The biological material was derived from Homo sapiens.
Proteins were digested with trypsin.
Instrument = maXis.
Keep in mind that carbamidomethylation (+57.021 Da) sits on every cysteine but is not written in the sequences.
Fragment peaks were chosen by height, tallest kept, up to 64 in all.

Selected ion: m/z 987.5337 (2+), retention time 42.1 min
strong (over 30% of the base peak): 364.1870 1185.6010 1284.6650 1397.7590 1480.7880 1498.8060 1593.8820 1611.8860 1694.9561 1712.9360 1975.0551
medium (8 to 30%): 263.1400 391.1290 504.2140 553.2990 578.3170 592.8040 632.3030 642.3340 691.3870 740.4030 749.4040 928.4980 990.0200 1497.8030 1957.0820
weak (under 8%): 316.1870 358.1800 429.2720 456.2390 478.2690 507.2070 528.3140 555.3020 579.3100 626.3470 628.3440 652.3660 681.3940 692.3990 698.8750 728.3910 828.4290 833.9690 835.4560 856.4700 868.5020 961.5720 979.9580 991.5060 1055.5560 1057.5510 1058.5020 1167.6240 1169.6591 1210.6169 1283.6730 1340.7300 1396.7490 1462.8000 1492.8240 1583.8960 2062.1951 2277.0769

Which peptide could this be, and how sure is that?
TECIKPVVQEVLTITPF
Conf.: 0.99
Close rivals: n/a

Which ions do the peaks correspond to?
- y2, 263.14
- internal TIT, 316.19
- y3, 364.19
- b3, 391.13
- internal LTIT, 429.27
- b4, 504.21
- internal PVVQE, 553.30
- y5, 578.32
- b10^2, 592.80
- b5, 632.30
- b11^2, 642.33
- internal PVVQEV, 652.37
- b12^2, 698.88
- b13-H2O^2, 740.40
- b13^2, 749.40
- b7, 828.43
- b15^2, 856.47
- y16-NH3^2, 928.50
- b9, 1055.56
- b11, 1283.67
- b12, 1396.75
- b13-NH3, 1480.79
- b13, 1497.80

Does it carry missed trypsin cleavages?
Missed sites: 0.

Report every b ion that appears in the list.
b3, b4, b5, b7, b9, b10, b11, b12, b13 and b15.

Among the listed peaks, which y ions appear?
y2, y3 and y5.